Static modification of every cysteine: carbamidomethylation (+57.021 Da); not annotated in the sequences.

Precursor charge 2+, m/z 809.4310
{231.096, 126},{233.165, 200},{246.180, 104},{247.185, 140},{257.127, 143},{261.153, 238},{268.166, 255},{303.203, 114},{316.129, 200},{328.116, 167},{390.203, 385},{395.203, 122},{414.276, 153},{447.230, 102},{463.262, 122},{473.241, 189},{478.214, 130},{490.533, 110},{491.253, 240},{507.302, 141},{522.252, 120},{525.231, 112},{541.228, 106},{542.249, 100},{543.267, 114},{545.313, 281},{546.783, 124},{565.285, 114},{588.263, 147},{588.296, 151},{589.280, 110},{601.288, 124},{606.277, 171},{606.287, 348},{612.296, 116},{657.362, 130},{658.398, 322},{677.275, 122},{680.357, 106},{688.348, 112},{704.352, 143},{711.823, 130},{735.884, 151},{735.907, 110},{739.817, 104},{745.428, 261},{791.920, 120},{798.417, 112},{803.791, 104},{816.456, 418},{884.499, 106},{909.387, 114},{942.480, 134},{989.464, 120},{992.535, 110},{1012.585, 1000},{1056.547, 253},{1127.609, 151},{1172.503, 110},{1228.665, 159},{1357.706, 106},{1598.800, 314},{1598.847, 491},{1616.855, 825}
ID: FLETDPVASLMPAVK
Match confidence: confident
Alternative assignments: n/a
Monoisotopic mass: 1616.8484 Da
Intensity explained: 39%
Bond coverage: 11 of 14
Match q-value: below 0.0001
Protein match: Iron compound ABC transporter, periplasmic iron compound-binding protein (BruAb2_0476, Q578N6)
Residues: 294-308
Species: Brucella abortus
Precursor neutral mass: 1616.847 Da
Order not shown by the fragments: P6-V7, P12-A13, V14-K15
Peak annotations:
a2 233.17
y2 246.18
int. PVA 268.17
b3 390.20
y4 414.28
b4-H2O 473.24
b4 491.25
y5 545.31
b5-H2O 588.26
b5 606.28
y6 658.40
y14++ 735.91
y7 745.43
y8 816.46
y10 1012.59
y11 1127.61
y12 1228.67
y13 1357.71

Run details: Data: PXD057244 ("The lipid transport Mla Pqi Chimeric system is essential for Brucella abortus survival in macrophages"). Organism(s): Brucella abortus. Conditions of this sample: material: cell lysate; extract: Strep-tag affinity pull-down of MpcA (MagStrep XT beads). The peptides result from digestion with trypsin. Analysis was carried out on timsTOF Pro.